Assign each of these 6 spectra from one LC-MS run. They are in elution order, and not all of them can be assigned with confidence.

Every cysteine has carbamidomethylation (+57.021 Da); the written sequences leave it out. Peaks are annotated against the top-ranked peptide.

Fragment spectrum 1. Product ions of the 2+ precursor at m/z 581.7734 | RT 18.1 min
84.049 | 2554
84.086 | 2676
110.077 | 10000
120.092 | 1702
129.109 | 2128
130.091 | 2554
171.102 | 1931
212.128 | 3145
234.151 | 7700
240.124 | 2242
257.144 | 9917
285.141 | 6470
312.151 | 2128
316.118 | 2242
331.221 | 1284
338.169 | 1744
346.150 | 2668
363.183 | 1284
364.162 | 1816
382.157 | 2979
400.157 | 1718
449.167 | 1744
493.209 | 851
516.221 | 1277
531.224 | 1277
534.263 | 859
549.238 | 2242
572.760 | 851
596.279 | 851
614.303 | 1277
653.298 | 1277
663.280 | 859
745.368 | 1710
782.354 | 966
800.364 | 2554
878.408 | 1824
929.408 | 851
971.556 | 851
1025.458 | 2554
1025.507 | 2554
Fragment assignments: 257.144: a2+; 363.183: y3+; 382.157: b3-H2O+; 400.157: b3+; 572.760: precursor-H2O++; 596.279: b5-H2O+; 614.303: b5+; 653.298: b6-H2O+; 745.368: y7-H2O+; 782.354: b7-H2O+; 800.364: b7+; 878.408: y8+; 929.408: b8+; 1025.458: y9+
Potential peptides:
  HFDTLGEESK (0.99)
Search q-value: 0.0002

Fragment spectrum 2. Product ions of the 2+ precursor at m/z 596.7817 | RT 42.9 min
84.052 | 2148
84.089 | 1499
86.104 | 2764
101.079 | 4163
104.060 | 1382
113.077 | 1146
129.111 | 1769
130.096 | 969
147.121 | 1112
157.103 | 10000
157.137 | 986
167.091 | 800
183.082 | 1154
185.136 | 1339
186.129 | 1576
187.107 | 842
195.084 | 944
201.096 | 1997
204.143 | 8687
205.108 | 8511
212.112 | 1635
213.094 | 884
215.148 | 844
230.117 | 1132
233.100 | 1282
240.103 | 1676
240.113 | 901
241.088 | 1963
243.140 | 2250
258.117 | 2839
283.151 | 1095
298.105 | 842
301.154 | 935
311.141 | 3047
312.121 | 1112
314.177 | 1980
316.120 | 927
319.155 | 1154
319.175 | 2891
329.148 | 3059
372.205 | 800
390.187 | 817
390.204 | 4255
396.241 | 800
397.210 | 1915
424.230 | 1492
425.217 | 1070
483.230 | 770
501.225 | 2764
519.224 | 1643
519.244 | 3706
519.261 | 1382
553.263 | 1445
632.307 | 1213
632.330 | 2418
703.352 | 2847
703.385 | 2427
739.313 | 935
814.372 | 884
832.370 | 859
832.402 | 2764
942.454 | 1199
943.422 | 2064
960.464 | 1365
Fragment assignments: 187.107: y2-NH3+; 233.100: b2+; 301.154: y3-H2O+; 329.148: internal-QEA; 390.204: y4+; 501.225: y5-H2O+; 519.244: y5+; 632.330: y6+; 703.352: y7+; 832.402: y8+; 942.454: y9-H2O+; 943.422: y9-NH3+; 960.464: y9+
Potential peptides:
  TMQEAIEADGK (0.99)
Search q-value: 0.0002; Protein match: Fumarate reductase cytochrome b subunit (frdC, O06912); Residues: 241-251; Protein's organism: Helicobacter pylori

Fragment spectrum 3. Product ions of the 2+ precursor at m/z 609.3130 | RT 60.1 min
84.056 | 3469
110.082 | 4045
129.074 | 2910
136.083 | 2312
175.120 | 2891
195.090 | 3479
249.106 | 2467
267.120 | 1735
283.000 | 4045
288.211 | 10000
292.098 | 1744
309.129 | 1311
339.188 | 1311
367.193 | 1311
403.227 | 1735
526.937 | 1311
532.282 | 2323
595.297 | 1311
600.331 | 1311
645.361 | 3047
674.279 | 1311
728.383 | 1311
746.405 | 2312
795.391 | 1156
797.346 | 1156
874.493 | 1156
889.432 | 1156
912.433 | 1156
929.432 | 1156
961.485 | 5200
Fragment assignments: 175.120: y1+; 403.227: y3+; 532.282: y4+; 645.361: y5+; 728.383: y6-H2O+; 746.405: y6+; 961.485: y8+
Potential peptides:
  QQSQTLEDLR (0.99)
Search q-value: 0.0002

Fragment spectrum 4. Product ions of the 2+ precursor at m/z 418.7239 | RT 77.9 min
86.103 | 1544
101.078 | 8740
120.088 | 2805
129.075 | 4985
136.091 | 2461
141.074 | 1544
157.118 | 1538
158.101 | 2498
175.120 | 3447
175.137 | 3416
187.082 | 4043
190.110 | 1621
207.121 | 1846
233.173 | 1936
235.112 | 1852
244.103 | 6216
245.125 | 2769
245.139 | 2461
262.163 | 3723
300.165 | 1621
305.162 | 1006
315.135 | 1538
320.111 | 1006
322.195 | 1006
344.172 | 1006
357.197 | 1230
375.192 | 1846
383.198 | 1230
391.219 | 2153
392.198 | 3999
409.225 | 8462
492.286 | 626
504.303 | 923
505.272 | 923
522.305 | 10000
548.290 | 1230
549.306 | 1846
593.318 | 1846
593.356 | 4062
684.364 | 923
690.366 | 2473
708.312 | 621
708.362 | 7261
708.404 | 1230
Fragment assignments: 175.120: y1+; 245.125: y2-NH3+; 315.135: b4+; 391.219: y3-H2O+; 392.198: y3-NH3+; 409.225: y3+; 504.303: y4-H2O+; 505.272: y4-NH3+; 522.305: y4+; 593.356: y5+; 690.366: y6-H2O+; 708.362: y6+
Potential peptides:
  GADALFSR (0.50)
  GADAIFSR (0.50)

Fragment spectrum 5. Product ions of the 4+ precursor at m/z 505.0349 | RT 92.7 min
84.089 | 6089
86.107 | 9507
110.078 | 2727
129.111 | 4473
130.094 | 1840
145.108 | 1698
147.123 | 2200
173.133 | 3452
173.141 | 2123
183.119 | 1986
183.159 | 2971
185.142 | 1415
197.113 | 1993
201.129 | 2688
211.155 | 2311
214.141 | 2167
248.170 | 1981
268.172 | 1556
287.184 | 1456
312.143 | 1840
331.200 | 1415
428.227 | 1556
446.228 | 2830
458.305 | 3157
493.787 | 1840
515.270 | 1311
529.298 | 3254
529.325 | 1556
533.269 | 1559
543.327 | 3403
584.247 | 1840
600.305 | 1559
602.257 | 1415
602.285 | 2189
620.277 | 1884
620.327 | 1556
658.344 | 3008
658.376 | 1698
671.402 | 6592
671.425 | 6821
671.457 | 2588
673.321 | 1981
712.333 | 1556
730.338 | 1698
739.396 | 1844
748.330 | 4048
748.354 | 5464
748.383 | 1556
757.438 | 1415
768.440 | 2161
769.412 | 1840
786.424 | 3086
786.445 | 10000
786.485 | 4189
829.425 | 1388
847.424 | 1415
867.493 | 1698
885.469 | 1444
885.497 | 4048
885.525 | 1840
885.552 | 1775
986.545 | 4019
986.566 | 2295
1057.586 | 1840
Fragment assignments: 331.200: b3+; 428.227: internal-VDGR; 446.228: b4+; 458.305: y4+; 493.787: y9++; 529.298: y10++; 533.269: b5+; 602.285: b6-H2O+; 620.277: b6+; 671.425: y6+; 673.321: b7-H2O+; 730.338: b8-H2O+; 748.354: b8+; 768.440: y7-H2O+; 769.412: y7-NH3+; 786.445: y7+; 829.425: b9-H2O+; 847.424: b9+; 867.493: y8-H2O+; 885.469: b18++; 885.525: y8+; 986.566: y9+; 1057.586: y10+
Potential peptides:
  KTTDSSAGVLATVDGRPITK (0.99)
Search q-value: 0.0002; Protein match: Putative peptidyl-prolyl cis-trans isomerase HP_0175 (HP_0175, P56112); Residues: 36-55; Protein's organism: Helicobacter pylori

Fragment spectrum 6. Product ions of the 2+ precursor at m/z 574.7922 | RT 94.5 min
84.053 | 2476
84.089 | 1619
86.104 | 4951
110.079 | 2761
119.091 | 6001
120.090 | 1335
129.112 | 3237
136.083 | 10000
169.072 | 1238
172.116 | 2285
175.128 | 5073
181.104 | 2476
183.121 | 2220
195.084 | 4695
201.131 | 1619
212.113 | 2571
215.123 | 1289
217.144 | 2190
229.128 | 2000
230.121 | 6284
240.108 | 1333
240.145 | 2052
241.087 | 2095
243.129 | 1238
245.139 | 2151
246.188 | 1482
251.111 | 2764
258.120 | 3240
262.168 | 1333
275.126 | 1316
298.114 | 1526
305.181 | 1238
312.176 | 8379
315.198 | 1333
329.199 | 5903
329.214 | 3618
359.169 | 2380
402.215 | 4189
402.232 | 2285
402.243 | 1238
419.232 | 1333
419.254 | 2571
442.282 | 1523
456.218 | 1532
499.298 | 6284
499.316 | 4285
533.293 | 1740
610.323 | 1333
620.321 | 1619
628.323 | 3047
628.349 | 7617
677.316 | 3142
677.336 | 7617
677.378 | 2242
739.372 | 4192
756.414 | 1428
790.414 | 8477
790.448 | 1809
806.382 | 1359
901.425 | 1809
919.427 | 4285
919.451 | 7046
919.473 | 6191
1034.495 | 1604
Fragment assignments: 402.215: y3-NH3+; 419.232: y3+; 533.293: y4+; 620.321: y5+; 677.336: y6+; 790.414: y7+; 919.473: y8+
Potential peptides:
  TQELGSNPFR (0.99)
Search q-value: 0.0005

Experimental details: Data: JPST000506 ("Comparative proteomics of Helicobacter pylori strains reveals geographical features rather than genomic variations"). The sample: organism: Helicobacter pylori. The protein sample was treated with trypsin for digestion.